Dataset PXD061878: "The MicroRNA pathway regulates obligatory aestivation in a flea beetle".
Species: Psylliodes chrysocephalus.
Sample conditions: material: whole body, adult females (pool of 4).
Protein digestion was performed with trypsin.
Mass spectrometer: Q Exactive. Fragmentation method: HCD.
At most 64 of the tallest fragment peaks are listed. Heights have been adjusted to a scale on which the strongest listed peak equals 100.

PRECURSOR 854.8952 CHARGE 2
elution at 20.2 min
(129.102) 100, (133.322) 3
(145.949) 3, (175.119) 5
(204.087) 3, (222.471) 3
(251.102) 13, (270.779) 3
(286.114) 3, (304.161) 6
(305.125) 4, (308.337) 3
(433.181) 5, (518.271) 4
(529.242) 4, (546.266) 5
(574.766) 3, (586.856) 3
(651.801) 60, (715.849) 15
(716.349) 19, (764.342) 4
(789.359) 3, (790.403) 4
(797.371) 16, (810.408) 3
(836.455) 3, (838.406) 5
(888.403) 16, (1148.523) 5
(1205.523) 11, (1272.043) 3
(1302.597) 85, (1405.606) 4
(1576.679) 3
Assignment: DYKPGPYPQTEEER (confidence 0.99)
Modified residues: none | Calculated monoisotopic mass: 1707.7740 Da | Explained intensity: 60% | Bonds covered: 8 of 13 | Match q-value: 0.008 | Protein match: NADH dehydrogenase [ubiquinone] 1 beta subcomplex subunit 8, mitochondrial (PSYICH_LOCUS11089, A0A9P0CZ06) | Location: 32-45 | Species: Psylliodes chrysocephalus | Observed mass: 1707.776 Da | Residues the ladder does not order: P6-Y7, P8-E12
Ion assignments:
(129.102) 100 [unassigned], (133.322) 3 [unassigned]
(145.949) 3 [unassigned], (175.119) 5 [y1]
(204.087) 3 [unassigned], (222.471) 3 [unassigned]
(251.102) 13 [a2], (270.779) 3 [unassigned]
(286.114) 3 [unassigned], (304.161) 6 [y2]
(305.125) 4 [unassigned], (308.337) 3 [unassigned]
(433.181) 5 [unassigned], (518.271) 4 [unassigned]
(529.242) 4 [unassigned], (546.266) 5 [unassigned]
(574.766) 3 [y9^2+], (586.856) 3 [unassigned]
(651.801) 60 [y11^2+], (715.849) 15 [y12^2+]
(716.349) 19 [y12^2+ M+1], (764.342) 4 [unassigned]
(789.359) 3 [unassigned], (790.403) 4 [unassigned]
(797.371) 16 [y13^2+], (810.408) 3 [unassigned]
(836.455) 3 [unassigned], (838.406) 5 [unassigned]
(888.403) 16 [y7], (1148.523) 5 [y9]
(1205.523) 11 [y10], (1272.043) 3 [unassigned]
(1302.597) 85 [y11], (1405.606) 4 [b12]
(1576.679) 3 [unassigned]